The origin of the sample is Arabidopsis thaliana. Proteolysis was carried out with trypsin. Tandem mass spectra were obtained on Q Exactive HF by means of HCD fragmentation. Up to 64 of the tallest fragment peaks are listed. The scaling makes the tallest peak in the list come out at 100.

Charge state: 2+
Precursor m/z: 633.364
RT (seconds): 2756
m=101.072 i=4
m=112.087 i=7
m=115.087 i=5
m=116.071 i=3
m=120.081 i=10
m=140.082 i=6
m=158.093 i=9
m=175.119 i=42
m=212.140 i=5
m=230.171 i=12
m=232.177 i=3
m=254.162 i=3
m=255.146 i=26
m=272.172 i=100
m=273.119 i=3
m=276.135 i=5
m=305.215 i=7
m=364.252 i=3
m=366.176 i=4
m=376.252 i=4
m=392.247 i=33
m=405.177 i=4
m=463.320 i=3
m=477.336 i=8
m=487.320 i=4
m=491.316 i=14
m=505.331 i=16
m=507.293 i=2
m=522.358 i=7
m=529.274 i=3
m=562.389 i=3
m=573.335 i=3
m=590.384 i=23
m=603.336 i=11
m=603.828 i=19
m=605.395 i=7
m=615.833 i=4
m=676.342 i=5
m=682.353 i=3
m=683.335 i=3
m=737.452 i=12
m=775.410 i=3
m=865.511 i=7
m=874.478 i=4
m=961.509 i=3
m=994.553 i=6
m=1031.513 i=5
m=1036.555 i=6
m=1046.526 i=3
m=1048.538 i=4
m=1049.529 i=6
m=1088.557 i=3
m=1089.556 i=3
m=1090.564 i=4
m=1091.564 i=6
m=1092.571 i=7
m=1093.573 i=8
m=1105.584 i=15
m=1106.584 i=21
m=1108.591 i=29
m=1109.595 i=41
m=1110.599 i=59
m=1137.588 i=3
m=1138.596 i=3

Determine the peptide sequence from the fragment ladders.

Precursor neutral mass is 1264.713 Da (m/z 633.364, charge state 2+).

The y ions, taken from the C-terminus, build up from water plus a proton (19.018):
y1 175.119: +156.101 = R
y2 272.172: +97.053 = P
y4 529.274: +257.102 = maybe A + W, or C(+57.02) + P, or E + Q; order not shown
y5 676.342: +147.068 = F
y6 775.410: +99.068 = V
y7 874.478: +99.068 = V
From the last y ion up to MH+: 391.24 = S with the terminal +304.21

In the b series, reading runs from the N-terminus and begins at a proton (1.007):
b1 392.247: +391.240 = S with the terminal +304.21
b2 491.316: +99.069 = V
b3 590.384: +99.068 = V
b4 737.452: +147.068 = F
b5 865.511: +128.059 = Q
b6 994.553: +129.042 = E
The gap from the last b ion to the whole peptide (MH+, less water) is 253.16, which corresponds to maybe P + R; order not shown

For the matched peptide, [TMTpro]-SVVFQEPR, the calculated mass is 1264.710 Da.

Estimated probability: 0.99
Peak identities:
  101.072 imm Q
  112.087 imm R-NH3
  120.081 imm F
  158.093 y1-NH3
  175.119 y1
  254.162 y2-H2O
  255.146 y2-NH3
  272.172 y2
  276.135 FQ internal
  305.215 whole tag
  364.252 a1
  392.247 b1
  405.177 FQE internal
  463.320 a2
  491.316 b2
  529.274 y4
  562.389 a3
  590.384 b3
  676.342 y5
  737.452 b4
  775.410 y6
  865.511 b5
  874.478 y7
  994.553 b6